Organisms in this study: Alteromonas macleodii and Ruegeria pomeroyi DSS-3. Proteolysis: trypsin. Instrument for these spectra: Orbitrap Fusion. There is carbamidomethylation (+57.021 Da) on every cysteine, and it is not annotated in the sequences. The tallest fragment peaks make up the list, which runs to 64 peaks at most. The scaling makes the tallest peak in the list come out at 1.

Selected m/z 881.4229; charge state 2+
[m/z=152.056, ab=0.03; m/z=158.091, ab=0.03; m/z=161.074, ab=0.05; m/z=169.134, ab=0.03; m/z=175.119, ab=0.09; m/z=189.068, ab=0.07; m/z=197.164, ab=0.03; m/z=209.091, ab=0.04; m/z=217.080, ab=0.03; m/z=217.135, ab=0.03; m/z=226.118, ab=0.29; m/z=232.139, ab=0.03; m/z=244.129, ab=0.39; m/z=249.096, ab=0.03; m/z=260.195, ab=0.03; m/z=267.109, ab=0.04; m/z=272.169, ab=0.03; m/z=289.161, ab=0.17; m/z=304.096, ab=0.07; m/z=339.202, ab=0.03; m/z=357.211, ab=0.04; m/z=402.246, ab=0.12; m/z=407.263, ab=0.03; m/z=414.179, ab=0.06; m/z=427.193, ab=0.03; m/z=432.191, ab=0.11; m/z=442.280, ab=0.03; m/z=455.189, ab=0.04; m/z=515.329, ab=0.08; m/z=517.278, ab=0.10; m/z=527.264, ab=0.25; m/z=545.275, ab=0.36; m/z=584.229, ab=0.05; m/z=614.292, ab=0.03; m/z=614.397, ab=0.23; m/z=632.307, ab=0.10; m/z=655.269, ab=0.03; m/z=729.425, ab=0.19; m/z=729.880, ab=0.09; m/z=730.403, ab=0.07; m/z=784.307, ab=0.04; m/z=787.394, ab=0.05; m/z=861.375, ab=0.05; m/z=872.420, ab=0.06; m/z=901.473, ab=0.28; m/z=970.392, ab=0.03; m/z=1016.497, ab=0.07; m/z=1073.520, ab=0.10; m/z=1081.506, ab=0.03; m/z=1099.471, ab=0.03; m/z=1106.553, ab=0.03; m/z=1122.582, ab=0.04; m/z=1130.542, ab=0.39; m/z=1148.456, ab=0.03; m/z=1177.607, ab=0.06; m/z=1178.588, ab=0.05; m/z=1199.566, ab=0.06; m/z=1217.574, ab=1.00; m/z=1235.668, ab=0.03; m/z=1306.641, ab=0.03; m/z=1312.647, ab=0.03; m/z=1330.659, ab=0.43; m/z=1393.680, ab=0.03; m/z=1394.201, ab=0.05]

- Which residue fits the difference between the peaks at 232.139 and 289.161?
  Measured gap 57.022 versus residue mass 57.021: a match to glycine (G).

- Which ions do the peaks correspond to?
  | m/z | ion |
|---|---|
| 175.119 | y1 |
| 232.139 | y2 |
| 289.161 | y3 |
| 402.246 | y4 |
| 515.329 | y5 |
| 614.397 | y6 |
| 729.425 | y7 |
| 901.473 | y9 |
| 1016.497 | y10 |
| 1073.520 | y11 |
| 1130.542 | y12 |
| 1217.574 | y13 |
| 1330.659 | y14 |
| 729.880 | y15^2 |
| 787.394 | y16^2 |
| 189.068 | b2 |
| 304.096 | b3 |
| 432.191 | b4 |
| 545.275 | b5 |
| 632.307 | b6 |
| 861.375 | b9 |
| 1148.456 | b12 |
| 158.091 | y1-NH3 |
| 1199.566 | y13-H2O |
| 1312.647 | y14-H2O |
| 414.179 | b4-H2O |
| 527.264 | b5-H2O |
| 614.292 | b6-H2O |
| 161.074 | a2 |
| 517.278 | a5 |
| 872.420 | p-H2O^2 |
| 244.129 | int(DK) |
| 357.211 | int(DKL) |

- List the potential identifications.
  GMDKLSGGDGDDVLLGGR
Posterior probability: 0.99
Further peaks fit a co-eluting peptide: TSEHEAEWQQQFLK/2 at m/z 880.91, with y2 260.195, y3 407.263, b4 455.189, b5 584.229, b6 655.269, b7 784.307, b8 970.392, y10 1306.641